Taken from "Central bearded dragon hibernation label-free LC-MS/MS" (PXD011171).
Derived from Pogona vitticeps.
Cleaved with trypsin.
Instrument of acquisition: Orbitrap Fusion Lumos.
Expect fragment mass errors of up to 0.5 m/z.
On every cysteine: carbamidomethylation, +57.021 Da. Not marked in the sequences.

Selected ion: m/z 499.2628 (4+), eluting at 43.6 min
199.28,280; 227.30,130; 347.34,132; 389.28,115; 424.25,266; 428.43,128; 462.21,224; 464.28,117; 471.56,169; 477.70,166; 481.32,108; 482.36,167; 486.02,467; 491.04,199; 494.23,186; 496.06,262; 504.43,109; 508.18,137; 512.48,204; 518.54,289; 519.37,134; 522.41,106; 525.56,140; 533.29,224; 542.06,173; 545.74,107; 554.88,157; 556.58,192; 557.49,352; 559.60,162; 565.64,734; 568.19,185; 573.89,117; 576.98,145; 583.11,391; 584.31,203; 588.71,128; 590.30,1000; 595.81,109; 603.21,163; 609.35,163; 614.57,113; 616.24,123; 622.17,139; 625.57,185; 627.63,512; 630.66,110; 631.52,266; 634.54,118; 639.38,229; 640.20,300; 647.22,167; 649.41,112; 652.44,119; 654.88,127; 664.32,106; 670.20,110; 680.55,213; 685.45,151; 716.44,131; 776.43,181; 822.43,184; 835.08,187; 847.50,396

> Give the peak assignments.
199.28 = a2, 227.30 = b2, 590.30 = y16³⁺, 627.63 = y17³⁺, 647.22 = y5, 680.55 = y12²⁺, 716.44 = b7-H2O, 776.43 = y6, 835.08 = y15²⁺, 847.50 = y7

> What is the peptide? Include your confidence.
LLVDGHVENAVAEEKSQR
Confidence in the match: confident, 99%

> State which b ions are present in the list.
b2.

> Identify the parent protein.
Alpha-taxilin (TXLNA, A0A6J0U640), residues 55 to 72.

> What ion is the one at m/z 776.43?
The peak at m/z 776.43 belongs to y6, i.e. the last 6 residues (EEKSQR), charge 1+.